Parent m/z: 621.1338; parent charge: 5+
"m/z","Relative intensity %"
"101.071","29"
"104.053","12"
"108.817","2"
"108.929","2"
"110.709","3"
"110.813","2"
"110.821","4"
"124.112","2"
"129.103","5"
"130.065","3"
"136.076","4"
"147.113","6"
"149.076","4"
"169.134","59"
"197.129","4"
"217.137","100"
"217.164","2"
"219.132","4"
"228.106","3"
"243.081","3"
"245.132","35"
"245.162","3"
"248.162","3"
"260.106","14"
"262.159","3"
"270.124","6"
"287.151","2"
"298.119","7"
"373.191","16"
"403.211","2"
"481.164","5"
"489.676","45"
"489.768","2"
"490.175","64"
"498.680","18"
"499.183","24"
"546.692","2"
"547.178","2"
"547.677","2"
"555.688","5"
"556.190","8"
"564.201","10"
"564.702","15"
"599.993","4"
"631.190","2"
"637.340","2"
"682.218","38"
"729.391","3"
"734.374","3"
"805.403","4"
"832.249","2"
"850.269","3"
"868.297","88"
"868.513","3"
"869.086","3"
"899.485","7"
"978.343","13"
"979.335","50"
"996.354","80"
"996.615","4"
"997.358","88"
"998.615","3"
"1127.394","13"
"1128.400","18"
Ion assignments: y1+ +K 147.113 | y6+ 734.374 | y7+ +A 805.403 | y7++ 403.211 | y13++ 729.391 | y16++ +PDK 899.485 | y16+++ 599.993 | y1-H2O+ 129.103 | imm Q 101.071 | imm Y 136.076
Proposed sequence: LKQLTDSNIYQPDKPLEITVATDKENK, 0.60

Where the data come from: Sample organism: Akkermansia muciniphila ATCC BAA-835. Recorded for this sample: strain: MucT (ATCC BAA-835); material: cells; medium: basal medium; treatment: vehicle control; time: 21 h. Cleaved with trypsin. Setup: Orbitrap Exploris 480, HCD.